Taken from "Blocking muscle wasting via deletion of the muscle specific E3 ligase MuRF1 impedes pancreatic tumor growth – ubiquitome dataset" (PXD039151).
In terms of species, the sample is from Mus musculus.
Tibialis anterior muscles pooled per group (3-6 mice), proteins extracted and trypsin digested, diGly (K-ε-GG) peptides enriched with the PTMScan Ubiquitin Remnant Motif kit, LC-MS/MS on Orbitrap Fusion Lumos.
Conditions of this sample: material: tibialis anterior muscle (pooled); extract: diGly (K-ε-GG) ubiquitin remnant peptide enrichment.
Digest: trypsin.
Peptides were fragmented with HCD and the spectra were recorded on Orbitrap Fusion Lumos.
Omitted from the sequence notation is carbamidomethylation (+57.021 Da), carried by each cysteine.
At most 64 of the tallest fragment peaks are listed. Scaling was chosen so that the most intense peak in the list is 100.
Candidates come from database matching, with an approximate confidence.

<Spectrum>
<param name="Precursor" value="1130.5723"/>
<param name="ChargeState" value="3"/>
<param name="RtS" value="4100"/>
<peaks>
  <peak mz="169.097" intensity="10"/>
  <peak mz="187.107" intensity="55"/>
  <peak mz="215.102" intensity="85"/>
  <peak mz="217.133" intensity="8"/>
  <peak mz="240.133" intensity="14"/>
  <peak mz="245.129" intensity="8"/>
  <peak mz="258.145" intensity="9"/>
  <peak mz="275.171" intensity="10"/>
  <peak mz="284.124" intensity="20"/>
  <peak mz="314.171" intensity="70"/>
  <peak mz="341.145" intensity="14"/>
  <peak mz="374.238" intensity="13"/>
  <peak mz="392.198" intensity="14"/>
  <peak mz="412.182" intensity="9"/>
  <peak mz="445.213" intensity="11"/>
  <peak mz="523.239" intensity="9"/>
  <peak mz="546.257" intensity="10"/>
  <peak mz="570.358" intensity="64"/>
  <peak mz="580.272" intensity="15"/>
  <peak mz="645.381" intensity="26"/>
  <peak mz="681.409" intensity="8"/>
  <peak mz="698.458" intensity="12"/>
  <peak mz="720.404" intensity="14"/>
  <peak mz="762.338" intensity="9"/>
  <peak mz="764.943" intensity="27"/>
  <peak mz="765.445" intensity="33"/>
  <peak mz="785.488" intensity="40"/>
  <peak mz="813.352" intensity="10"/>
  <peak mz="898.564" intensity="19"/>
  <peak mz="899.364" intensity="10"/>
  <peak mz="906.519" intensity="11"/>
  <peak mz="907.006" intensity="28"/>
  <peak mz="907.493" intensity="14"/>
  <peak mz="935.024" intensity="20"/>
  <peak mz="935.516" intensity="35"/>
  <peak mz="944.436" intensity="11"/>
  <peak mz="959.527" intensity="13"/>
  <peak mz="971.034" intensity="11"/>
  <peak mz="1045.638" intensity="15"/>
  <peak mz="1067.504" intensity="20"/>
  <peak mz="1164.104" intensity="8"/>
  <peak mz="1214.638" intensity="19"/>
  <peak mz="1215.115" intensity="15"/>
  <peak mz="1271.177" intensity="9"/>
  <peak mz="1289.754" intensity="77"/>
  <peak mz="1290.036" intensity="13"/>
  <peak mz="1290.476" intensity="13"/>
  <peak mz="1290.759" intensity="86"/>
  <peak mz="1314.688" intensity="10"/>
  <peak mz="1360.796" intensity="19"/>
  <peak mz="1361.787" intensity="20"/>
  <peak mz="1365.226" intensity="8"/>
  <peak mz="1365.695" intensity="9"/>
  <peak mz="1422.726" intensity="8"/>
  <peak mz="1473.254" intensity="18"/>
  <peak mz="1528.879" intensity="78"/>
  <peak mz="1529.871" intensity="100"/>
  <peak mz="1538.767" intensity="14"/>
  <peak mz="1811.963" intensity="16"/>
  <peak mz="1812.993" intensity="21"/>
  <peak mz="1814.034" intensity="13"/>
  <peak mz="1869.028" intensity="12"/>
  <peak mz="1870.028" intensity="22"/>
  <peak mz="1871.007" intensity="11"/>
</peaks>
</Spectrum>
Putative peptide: no confident match
Precursor neutral mass: 3388.695 Da